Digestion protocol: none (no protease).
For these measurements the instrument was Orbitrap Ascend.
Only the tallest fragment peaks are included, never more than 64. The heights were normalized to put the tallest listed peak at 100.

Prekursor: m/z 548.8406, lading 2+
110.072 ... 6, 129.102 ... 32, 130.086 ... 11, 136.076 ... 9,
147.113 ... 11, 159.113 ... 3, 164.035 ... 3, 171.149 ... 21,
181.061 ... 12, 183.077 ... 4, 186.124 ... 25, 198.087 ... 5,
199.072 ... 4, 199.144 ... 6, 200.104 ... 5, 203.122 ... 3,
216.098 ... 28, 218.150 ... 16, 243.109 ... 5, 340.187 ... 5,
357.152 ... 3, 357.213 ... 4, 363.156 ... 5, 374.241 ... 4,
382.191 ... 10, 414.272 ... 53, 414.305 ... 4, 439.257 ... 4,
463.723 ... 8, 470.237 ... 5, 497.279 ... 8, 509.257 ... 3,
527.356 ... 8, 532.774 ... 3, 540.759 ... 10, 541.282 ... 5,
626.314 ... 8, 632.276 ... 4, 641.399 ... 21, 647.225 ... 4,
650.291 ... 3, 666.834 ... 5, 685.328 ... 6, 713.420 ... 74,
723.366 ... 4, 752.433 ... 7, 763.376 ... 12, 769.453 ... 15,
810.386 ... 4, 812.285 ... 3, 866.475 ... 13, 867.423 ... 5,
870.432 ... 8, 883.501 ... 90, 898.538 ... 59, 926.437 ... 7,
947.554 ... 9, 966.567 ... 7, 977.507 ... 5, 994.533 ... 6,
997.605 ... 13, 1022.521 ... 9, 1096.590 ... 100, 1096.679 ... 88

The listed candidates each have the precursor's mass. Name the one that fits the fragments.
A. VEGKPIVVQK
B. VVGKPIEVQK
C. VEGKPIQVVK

Candidate B.

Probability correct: 0.98
Peaks accounted for: [(129.102, "y_1-18"), (130.086, "y_1-17"), (147.113, "y_1"), (171.149, "a_2"), (199.144, "b_2"), (340.187, "internal-PIE"), (357.213, "y_6^2"), (374.241, "y_3"), (439.257, "internal-PIEV"), (713.420, "y_6"), (898.538, "y_8"), (997.605, "y_9"), (1096.679, "p")]
Probable co-eluting peptide: SQNQNLPVAK, charge 2, m/z 549.80; its peaks: b_2 216.098, y_2 218.150, y_4 414.272, y_5 527.356, y_6 641.399, b_6 685.328, y_7 769.453, y_8 883.501